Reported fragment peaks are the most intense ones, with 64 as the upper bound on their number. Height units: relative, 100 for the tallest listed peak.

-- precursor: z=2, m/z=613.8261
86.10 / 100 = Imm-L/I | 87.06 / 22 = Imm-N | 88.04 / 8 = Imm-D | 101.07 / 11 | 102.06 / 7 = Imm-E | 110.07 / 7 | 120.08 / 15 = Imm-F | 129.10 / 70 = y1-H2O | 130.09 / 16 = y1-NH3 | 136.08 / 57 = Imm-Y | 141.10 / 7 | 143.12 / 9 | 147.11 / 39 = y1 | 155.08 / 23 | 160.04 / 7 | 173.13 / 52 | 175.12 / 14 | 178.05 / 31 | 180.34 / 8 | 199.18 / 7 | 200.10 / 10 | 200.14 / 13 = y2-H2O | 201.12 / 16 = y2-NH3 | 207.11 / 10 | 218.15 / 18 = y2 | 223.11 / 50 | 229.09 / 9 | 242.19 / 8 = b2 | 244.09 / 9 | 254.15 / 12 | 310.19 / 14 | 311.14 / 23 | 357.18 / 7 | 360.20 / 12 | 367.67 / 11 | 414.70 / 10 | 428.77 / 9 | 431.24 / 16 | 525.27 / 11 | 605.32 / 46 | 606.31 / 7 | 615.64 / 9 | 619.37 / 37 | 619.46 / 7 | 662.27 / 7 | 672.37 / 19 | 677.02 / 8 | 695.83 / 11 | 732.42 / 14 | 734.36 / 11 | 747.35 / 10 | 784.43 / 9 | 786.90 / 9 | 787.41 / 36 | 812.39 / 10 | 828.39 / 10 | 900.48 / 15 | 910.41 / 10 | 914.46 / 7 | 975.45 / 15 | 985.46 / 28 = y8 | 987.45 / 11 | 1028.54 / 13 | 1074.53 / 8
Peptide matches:
#1 KINDFEYVAK	90%
Molecular formula: C57H87N13O17; Calculated monoisotopic mass: 1225.6343 Da; Share of listed intensity explained: 36%; Bond coverage: 3 of 9; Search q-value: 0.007; Protein: Trafficking protein particle complex II-specific subunit 120 (TRS120, Q04183); Protein positions: 601-610; Precursor neutral mass: 1225.638 Da; Residues the ladder does not order: K1-I2, N3-V8

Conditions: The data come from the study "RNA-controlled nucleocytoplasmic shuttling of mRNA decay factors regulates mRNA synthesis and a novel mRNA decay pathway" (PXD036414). Species of origin: Saccharomyces cerevisiae. Conditions of this sample: treatment: anti-FLAG pull-down (bait Xrn1-FLAG); extract: SDS-PAGE in-gel tryptic digest. Protease for the digest: trypsin. MS instrument: Q Exactive | fragmentation: HCD.